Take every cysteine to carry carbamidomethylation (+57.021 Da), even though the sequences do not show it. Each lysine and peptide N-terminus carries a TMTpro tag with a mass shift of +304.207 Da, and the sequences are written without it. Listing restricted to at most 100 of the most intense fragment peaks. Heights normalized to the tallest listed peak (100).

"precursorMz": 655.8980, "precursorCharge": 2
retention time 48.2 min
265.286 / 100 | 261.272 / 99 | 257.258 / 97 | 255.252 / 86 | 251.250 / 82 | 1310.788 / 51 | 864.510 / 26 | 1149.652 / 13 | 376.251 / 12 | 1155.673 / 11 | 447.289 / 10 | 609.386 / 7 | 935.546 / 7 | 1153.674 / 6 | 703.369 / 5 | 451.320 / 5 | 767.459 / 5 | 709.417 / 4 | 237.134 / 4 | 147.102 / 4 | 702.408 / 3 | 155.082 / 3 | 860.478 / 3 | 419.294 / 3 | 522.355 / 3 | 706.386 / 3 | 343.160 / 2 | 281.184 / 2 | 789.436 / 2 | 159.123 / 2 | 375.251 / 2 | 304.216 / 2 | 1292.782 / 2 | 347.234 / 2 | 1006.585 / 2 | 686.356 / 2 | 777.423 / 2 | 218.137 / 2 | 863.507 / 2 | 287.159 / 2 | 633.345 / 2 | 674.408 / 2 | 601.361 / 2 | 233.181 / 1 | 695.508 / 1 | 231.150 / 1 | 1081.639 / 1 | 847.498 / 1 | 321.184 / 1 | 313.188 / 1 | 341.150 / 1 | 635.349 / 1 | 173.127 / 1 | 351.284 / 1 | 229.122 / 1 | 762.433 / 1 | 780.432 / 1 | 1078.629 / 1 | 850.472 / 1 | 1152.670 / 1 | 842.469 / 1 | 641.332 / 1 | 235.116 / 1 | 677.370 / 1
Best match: AAPGTSAK - 0.90
Modifications: only the fixed ones
Elemental formula: C45[13C]14H101N11[15N]4O17
Explained intensity: 20%
Neutral mass: 1309.781 Da
Order not fixed by the main ion series: none
Peak identities:
376.251  b1
419.294  a2
447.289  b2
451.320  y1
522.355  y2
601.361  b4
609.386  y3
702.408  b5
767.459  y5
789.436  b6
842.469  b7-H2O
860.478  b7
864.510  y6
935.546  y7
1310.788  precursor

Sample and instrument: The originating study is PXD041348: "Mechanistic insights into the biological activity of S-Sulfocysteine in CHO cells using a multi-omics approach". Organism of origin: Cricetulus griseus. Recorded for this sample: run type: fraction series; strain: CHO-K1 GS; material: cells; extract: tryptic peptides, high pH reversed-phase fraction; fraction: fraction 3. The digestion used trypsin. Data were collected on timsTOF Pro.